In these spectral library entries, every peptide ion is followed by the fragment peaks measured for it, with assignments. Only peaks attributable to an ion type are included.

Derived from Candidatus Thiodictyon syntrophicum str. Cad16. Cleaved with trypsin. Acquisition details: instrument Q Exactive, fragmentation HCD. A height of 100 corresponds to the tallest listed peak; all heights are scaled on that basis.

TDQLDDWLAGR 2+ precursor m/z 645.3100
159.092 16 imm(W)
217.082 15 b(2)
303.178 59 y(3)
327.131 16 b(3)-H2O
345.140 30 b(3)
416.264 31 y(4)
602.340 57 y(5)
717.365 62 y(6)
832.398 100 y(7)
945.477 33 y(8)
Probability correct: 0.99

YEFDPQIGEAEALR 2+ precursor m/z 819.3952
120.081 31 imm(F)
136.076 32 imm(Y)
175.119 4 y(1)
226.118 31 internal-PQ
265.118 48 a(2)
288.203 2 y(2)
293.113 53 b(2)
339.203 9 internal-PQI
341.145 3 internal-DPQ
359.240 9 y(3)
392.142 2 internal-EFD
440.183 2 b(3)
488.215 2 internal-FDPQ
533.779 14 y(10)-NH3 2+
542.293 37 y(10) 2+
555.210 9 b(4)
559.317 12 y(5)
745.384 55 y(7)
858.467 34 y(8)
969.499 4 y(9)-NH3
986.528 10 y(9)
1083.580 100 y(10)
1198.608 11 y(11)
1345.676 13 y(12)
Probability correct: 0.99

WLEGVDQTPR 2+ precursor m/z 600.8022
159.092 29 imm(W)
175.119 14 y(1)
187.072 3 internal-EG
272.175 74 y(2)
300.171 9 b(2)
501.278 35 y(4)
616.305 24 y(5)
772.393 44 y(7)
883.430 8 y(8)-H2O
901.437 100 y(8)
1014.522 26 y(9)
Probability correct: 0.99